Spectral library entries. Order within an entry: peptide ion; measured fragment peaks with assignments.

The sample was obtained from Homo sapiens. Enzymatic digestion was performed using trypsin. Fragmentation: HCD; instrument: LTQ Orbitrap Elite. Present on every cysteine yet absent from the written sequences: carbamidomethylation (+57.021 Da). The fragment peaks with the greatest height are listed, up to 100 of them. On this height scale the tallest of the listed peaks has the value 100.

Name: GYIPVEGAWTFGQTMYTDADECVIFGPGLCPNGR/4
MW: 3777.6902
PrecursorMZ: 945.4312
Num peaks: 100
120.08 100 imm(F)
129.10 5
133.04 9 imm(C(cam))
136.08 34 imm(Y)
155.08 6 int(GP)
159.09 6 imm(W)
169.13 10 int(PV-CO)
177.10 6 int(FG-CO)
186.09 6 int(GQ)
193.10 28 a2
197.13 8 int(PV)
205.10 5 int(FG)
212.10 6 int(PN)
215.14 5
221.09 30 b2
232.14 4 y2
235.11 9
244.09 6
245.08 5 int(DE)
262.14 5
263.10 10
269.12 4 int(PNG)
297.19 5
300.12 5
301.11 7
314.10 5
320.12 10
326.17 12 int(PVE)
334.18 11 b3
336.15 7
360.19 11
378.20 6
383.19 5 int(PVEG)
403.15 4 int(TDAD)
405.11 5 int(DEC)
426.22 4
428.21 7
431.23 5 b4
435.15 9
435.72 38 y8^2+
443.24 37 y4
446.22 77
449.24 8
454.24 8
455.15 5
464.23 14 y9^2+
473.16 5
527.21 4
537.76 6 y10^2+
543.23 4
544.20 12
545.23 6
561.25 15
582.22 6
587.78 6
594.29 6
603.27 43 y5
612.31 9
613.30 5
640.31 12 int(PVEGAW)
641.31 4
659.34 5 b6
676.28 7
691.27 10
716.35 10
717.34 6
723.35 7
733.30 39
741.36 16
759.36 6
762.30 5
773.38 11
787.40 6 b8
812.39 6
830.40 5
870.42 77 y8
877.35 5
880.37 28
888.42 9
904.37 5
927.45 95 y9
962.45 5
995.39 36
1030.00 4
1059.47 6
1073.52 7
1074.51 81
1130.51 5
1142.46 9
1156.54 9
1174.55 9
1187.60 29 y11
1199.48 23
1286.67 6 y12
1287.62 6
1288.61 5
1305.60 6
1314.51 22
1446.69 5 y13
1461.57 9
How sure: almost certain

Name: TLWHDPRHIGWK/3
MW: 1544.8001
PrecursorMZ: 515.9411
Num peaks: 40
129.10 26 y1-H2O
130.09 21 y1-NH3
147.11 16 y1
159.09 45 imm(W)
187.09 4
187.14 60 a2
190.69 4
215.14 7 b2
253.09 38 int(HD)
254.16 5 int(PR)
284.94 3
324.15 18 int(WH)
333.19 8 y2
360.21 9
374.20 5
383.22 4
390.21 12 y3
392.22 5
404.13 5
422.15 11
438.25 7
438.75 9 y7-NH3^2+
439.17 36 int(WHD)
447.26 100 y7^2+
476.31 5
503.30 6 y4
504.30 10 int(PRHI)
561.32 14 int(PRHIG)
562.32 7
573.30 14 y9^2+
640.35 4 y5
653.30 35 b5
655.30 4
657.83 5 y10-NH3^2+
666.34 11 y10^2+
667.33 4
719.41 13
747.41 17 int(PRHIGW)
765.41 12
893.51 30 y7
How sure: almost certain